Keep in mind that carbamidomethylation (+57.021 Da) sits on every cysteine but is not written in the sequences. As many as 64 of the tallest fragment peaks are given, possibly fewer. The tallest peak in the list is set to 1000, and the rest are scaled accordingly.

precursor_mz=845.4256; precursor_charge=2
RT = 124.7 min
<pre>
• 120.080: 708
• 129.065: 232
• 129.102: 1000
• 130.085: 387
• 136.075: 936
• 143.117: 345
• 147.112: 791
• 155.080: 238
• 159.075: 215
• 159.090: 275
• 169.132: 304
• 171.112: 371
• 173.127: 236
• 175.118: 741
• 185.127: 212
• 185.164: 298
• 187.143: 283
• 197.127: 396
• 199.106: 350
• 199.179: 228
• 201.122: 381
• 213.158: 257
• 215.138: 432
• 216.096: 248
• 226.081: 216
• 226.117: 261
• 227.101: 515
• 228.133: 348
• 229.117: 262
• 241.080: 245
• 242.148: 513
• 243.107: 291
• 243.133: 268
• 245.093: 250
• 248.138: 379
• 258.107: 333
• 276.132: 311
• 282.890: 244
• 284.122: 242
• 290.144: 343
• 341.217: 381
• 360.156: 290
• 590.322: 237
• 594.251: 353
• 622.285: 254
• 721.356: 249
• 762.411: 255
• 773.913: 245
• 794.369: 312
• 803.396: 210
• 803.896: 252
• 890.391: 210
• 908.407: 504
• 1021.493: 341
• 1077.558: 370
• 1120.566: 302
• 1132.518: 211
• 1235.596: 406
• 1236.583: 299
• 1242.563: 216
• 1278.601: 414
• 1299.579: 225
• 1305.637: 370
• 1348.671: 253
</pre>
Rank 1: GLIQEQLNSLSNDMK
Match probability: 99%
Modifications: none
Molecular formula: C70H120N20O26S
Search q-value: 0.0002
Order not shown by the fragments: G1-L2, I3-Q4, E5-Q6, S9-L10, S11-M14
Identified fragments:
129.102: y1-H2O
147.112: y1
908.407: y8
1278.601: y11
130.085: y1-NH3
171.112: b2
594.251: y5
143.117: a2
1021.493: y9
794.369: y7
1132.518: y10-NH3
890.391: y8-H2O

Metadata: Source species: Sparus aurata. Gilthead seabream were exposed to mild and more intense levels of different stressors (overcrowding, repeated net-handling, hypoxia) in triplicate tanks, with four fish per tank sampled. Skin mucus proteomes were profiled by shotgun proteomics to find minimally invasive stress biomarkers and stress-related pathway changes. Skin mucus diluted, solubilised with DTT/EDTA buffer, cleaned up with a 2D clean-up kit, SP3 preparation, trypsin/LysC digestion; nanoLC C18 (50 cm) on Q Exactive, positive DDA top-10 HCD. Conditions of this sample: material: skin mucus; treatment: hypoxia. Proteins were subjected to digestion with trypsin. Instrument = Q Exactive.